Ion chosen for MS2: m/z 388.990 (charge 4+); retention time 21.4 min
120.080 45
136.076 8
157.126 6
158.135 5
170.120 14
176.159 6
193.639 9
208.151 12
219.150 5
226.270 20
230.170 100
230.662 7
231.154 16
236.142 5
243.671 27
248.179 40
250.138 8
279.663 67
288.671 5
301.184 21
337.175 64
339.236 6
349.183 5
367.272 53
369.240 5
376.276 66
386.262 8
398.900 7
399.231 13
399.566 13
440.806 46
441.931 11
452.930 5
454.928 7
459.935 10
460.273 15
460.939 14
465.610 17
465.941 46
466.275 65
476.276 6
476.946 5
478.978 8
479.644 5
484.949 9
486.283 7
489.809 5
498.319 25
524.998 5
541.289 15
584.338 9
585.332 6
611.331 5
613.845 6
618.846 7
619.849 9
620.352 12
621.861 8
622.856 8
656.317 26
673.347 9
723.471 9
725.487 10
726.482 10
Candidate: [+229.1629]-RGDDFK[+229.1629]K[+229.1629] [very high]
Monoisotopic mass: 1551.9342 Da
Backbone bonds with an ion: 5 of 6
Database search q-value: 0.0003
Organism: Homo sapiens
Order taken from the database: G2-D3
Fragment annotation:
intact tag: 230.170
b3^2: 279.663
y1: 376.276
b4^2: 337.175
y2^2: 367.272
y3^2: 440.806
imm(F): 120.080
b4-NH3: 656.317
y4^2: 498.319
b3-NH3: 541.289
y6^2: 584.338
b4: 673.347
b1^2: 193.639
y4-NH3^2: 489.809

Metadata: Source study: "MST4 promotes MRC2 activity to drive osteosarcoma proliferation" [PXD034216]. Material from Homo sapiens was analysed. Conditions of this sample: strain: SaOS-2; material: osteosarcoma cells; tmt mix: MST4 overexpression and empty vector control, three replicates each. The peptides result from digestion with trypsin. Note that the data were acquired on Orbitrap Fusion with HCD fragmentation.